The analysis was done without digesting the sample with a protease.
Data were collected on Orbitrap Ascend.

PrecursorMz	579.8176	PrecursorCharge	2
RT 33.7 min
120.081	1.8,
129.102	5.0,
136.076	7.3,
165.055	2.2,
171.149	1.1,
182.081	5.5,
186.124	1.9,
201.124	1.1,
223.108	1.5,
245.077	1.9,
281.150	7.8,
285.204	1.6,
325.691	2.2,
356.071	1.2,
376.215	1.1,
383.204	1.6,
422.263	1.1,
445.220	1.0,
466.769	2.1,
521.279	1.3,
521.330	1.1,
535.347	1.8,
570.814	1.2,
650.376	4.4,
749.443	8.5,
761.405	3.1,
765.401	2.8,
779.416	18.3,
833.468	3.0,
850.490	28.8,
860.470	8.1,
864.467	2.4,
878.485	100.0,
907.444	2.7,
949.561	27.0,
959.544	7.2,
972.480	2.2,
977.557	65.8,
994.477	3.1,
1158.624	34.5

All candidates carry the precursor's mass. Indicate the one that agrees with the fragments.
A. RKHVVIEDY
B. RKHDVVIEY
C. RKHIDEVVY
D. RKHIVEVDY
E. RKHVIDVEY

C.

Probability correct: 99%
Fragment ions:
imm Y	136.076
y1	182.081
int(DE)	245.077
y2	281.150
b2	285.204
b5(2+)	325.691
b3	422.263
b4	535.347
parent-18(2+)	570.814
b5	650.376
b6-18	761.405
b6	779.416
a7	850.490
b7-18	860.470
b7	878.485
a8	949.561
b8-18	959.544
b8	977.557
parent	1158.624